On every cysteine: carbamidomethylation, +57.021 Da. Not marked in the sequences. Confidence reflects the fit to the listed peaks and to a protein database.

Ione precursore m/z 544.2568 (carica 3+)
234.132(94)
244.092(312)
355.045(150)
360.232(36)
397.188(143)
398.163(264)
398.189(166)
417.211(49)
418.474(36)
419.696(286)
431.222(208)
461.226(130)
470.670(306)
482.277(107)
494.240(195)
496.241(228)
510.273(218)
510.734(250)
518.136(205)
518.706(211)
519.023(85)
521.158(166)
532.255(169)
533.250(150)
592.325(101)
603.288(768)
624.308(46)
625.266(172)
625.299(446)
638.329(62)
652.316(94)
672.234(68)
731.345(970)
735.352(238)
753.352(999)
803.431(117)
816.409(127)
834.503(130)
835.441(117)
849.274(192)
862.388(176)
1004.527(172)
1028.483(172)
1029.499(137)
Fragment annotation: {"y(4)": 496.241, "b(2)": 244.092}
What it could be: {"NETEAYSGLVAAYDK": "weak, 60%"}
Measured neutral mass: 1629.749 Da

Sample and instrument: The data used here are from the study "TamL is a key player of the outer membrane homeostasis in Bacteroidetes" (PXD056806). The sample derives from Flavobacterium johnsoniae. Digestion of the proteins employed trypsin. Instrument: timsTOF Pro.